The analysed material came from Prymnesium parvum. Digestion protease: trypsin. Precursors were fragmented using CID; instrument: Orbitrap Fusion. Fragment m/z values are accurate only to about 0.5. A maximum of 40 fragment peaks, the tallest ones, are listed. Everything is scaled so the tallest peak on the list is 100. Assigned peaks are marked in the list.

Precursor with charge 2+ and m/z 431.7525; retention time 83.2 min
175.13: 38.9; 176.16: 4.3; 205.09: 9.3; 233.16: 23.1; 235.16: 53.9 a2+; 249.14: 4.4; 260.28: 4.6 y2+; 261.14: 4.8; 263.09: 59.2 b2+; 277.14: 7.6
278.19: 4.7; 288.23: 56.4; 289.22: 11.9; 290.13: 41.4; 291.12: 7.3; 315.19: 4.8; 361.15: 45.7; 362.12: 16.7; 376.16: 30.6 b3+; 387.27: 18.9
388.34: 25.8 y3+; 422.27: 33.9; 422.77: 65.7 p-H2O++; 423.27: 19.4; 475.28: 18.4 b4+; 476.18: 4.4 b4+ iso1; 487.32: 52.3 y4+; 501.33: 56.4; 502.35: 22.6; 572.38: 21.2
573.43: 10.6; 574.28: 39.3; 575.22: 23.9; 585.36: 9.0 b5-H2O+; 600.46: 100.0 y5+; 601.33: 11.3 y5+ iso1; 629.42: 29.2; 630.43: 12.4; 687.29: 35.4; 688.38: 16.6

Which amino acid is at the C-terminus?
K (lysine).

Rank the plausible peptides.
- DFLVQLK, very likely

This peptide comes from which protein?
Importin N-terminal domain-containing protein (AB1Y20_007671, A0AB34IY86), residues 1044 to 1050.

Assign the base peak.
m/z 600.46 is due to y5+, that is, the last 5 residues (LVQLK), charge 1+.

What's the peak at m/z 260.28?
m/z 260.28, ion y2+, the last 2 residues (LK), charge 1+.